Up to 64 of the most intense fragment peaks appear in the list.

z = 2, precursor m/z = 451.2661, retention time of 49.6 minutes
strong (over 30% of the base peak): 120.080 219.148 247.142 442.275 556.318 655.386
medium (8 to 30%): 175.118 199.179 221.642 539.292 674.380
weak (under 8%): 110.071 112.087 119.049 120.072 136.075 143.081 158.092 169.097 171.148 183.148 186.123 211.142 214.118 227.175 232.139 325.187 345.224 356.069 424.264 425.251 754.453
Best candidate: FVVNPIGR
Posterior probability: 99%
Monoisotopic mass: 900.5181 Da
Explained intensity: 89%
Cleavages seen: 7 of 7
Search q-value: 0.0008
Order not shown by the fragments: none
Peak identities: 120.08 is imm F; 219.15 is a2; 655.39 is y6; 442.28 is y4; 247.14 is b2; 556.32 is y5; 175.12 is y1; 221.64 is y4(2+); 539.29 is b5-18; 183.15 is int PI-28; 425.25 is y4-17; 214.12 is int VN; 754.45 is y7; 232.14 is y2; 345.22 is y3; 186.12 is int VN-28; 211.14 is int PI; 424.26 is y4-18; 325.19 is int NPI; 158.09 is y1-17; 112.09 is imm R-17

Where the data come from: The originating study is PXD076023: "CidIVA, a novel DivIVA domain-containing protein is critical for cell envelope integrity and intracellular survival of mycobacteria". Experimental condition: organism: Mycobacterium smegmatis; material: cell lysate immunoprecipitate; treatment: anti-FLAG pull-down; time: 12 h growth. The digesting enzyme was trypsin. Acquisition details: instrument orbitrap, fragmentation HCD.